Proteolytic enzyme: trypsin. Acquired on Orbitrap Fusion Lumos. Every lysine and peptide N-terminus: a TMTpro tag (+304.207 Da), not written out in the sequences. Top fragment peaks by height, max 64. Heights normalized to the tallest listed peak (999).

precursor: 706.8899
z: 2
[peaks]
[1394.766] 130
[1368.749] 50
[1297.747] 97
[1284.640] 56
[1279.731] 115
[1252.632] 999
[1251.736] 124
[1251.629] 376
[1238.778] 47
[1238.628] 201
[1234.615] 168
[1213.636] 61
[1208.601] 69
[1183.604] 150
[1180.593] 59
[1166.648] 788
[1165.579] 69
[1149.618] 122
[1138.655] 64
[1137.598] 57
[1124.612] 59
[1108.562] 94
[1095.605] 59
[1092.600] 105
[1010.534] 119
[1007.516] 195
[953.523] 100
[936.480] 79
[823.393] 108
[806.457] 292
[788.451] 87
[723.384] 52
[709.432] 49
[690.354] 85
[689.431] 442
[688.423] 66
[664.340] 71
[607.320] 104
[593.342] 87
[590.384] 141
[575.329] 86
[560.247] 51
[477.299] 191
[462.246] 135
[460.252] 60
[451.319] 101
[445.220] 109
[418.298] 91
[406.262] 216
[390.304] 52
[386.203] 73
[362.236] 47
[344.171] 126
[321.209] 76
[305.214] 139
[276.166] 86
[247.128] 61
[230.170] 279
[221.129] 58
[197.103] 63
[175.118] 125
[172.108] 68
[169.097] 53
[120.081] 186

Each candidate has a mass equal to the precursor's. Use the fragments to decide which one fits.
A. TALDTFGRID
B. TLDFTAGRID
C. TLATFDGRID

The answer is A, TALDTFGRID.

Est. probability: 99%
Annotation:
| m/z | ion |
|---|---|
| 247.128 | y2 |
| 460.252 | y4 |
| 607.320 | y5 |
| 823.393 | y7 |
| 936.480 | y8 |
| 1007.516 | y9 |
| 406.262 | b1 |
| 477.299 | b2 |
| 590.384 | b3 |
| 806.457 | b5 |
| 953.523 | b6 |
| 1166.648 | b8 |
| 1279.731 | b9 |
| 386.203 | y3-17 |
| 690.354 | y6-18 |
| 788.451 | b5-18 |
| 1149.618 | b8-17 |
| 1138.655 | a8 |
| 1251.736 | a9 |
| 462.246 | internal TFGR |
| 120.081 | imm(F) |
| 305.214 | intact tag |